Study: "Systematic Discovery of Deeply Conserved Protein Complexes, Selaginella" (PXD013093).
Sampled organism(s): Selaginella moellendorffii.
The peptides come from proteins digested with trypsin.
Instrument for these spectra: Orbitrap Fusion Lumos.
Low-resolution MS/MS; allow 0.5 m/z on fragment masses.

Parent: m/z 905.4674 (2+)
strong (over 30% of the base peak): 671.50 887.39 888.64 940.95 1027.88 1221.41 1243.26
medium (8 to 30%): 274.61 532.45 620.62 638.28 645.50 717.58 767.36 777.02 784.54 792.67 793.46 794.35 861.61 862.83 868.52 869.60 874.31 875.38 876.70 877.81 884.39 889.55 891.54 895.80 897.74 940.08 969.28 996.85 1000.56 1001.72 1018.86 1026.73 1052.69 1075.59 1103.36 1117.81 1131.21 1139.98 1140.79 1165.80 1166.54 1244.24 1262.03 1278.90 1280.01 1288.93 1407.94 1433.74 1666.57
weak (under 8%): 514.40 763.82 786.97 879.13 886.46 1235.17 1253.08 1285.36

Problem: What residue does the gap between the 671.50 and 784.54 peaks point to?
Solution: The match is leucine or isoleucine (L/I): gap 113.04, residue mass 113.08.

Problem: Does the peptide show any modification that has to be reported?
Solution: No, none to report.

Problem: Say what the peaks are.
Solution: 532.45 y(4) | 645.50 y(5) | 792.67 y(6) | 1026.73 y(8) | 671.50 b(6) | 784.54 b(7) | 1165.80 b(10) | 1278.90 b(11) | 1407.94 b(12) | 514.40 y(4)-H2O

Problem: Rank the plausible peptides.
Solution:
* DLAEELLSFFIEQQK 0.99

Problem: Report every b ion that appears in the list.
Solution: b6, b7, b10, b11 and b12.

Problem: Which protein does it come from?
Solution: Clathrin heavy chain (SELMODRAFT_149750, D8RTG1), residues 1562 to 1576; the same sequence is also encoded elsewhere (other genes: 1).